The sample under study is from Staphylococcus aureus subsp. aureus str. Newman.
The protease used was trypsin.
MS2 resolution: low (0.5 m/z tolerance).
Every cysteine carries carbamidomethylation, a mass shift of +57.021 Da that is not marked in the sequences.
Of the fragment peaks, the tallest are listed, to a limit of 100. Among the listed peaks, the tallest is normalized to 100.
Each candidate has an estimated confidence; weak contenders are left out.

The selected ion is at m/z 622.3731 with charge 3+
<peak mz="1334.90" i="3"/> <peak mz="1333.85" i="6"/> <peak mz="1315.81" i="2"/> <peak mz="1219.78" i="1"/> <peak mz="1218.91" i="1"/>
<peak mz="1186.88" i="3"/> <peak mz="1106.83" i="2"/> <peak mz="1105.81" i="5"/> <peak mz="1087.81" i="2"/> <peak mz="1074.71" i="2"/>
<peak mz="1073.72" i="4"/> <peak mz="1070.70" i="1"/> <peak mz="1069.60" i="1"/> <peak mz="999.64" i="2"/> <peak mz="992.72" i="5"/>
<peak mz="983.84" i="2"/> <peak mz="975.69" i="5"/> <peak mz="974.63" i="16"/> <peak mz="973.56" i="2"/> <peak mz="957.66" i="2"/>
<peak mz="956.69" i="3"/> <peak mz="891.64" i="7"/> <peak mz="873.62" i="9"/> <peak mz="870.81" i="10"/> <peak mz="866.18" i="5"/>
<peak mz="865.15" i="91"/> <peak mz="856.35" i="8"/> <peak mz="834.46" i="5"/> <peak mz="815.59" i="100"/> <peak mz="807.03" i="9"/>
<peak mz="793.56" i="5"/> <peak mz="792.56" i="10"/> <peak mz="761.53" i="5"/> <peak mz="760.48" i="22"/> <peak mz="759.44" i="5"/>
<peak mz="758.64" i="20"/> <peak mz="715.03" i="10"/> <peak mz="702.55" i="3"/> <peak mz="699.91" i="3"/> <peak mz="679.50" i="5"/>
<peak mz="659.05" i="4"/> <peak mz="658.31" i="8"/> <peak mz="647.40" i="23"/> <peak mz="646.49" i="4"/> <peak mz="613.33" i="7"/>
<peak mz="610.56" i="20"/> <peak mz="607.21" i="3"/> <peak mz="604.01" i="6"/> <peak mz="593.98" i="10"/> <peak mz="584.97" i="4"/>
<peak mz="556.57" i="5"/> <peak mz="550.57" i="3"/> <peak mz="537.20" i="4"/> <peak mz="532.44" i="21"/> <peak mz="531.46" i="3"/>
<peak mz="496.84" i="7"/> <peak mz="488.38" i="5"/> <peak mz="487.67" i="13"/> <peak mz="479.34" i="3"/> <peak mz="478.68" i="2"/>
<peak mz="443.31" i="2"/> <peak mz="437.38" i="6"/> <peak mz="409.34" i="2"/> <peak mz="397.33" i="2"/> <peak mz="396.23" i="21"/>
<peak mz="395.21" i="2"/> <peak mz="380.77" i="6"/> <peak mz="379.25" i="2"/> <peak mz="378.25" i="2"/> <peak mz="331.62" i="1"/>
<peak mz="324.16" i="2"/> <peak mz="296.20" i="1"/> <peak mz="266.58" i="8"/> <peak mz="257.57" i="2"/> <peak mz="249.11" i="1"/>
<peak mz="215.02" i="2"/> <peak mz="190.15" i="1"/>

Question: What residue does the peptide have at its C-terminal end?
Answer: Arginine, written R.

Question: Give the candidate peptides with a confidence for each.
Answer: K[Label:13C(6)15N(2)]VNSLEIVTLLDK[Label:13C(6)15N(2)]PNR[Label:13C(6)15N(4)]
Conf.: 99%

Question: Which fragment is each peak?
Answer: 815.59 -> y_14²⁺; 865.15 -> y_15²⁺; 647.40 -> y_5; 760.48 -> y_6; 396.23 -> y_3; 532.44 -> y_4; 758.64 -> y_13²⁺; 974.63 -> y_8; 487.67 -> y_8²⁺ or b_9-H2O²⁺; 593.98 -> y_10²⁺; 792.56 -> b_7; 715.03 -> y_12²⁺; 873.62 -> y_7; 856.35 -> y_15-H2O²⁺; 658.31 -> y_11²⁺ or b_12-H2O²⁺; 496.84 -> b_9²⁺; 891.64 -> b_8; 380.77 -> y_6²⁺; 1333.85 -> b_12; 679.50 -> b_6; 1105.81 -> b_10; 793.56 -> b_7 isotope; 992.72 -> b_9; 975.69 -> y_8 isotope; 761.53 -> y_6 isotope; 1073.72 -> y_9; 584.97 -> y_10-H2O²⁺; 1186.88 -> y_10; 1334.90 -> b_12 isotope; 956.69 -> y_8-H2O; 550.57 -> b_5; 378.25 -> y_3-H2O; 1106.83 -> b_10 isotope; 397.33 -> y_3 isotope; 1087.81 -> b_10-H2O; 1074.71 -> y_9 isotope; 1218.91 -> b_11; 1219.78 -> b_11 isotope

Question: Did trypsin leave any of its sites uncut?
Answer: Missed cleavages: none.

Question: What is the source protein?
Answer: Hypoxanthine-guanine phosphoribosyltransferase (hpt, P65827), residues 118 to 133.

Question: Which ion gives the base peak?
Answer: What appears at m/z 815.59 is y_14²⁺, namely the last 14 residues (NSLEIVTLLDKPNR), charge 2+.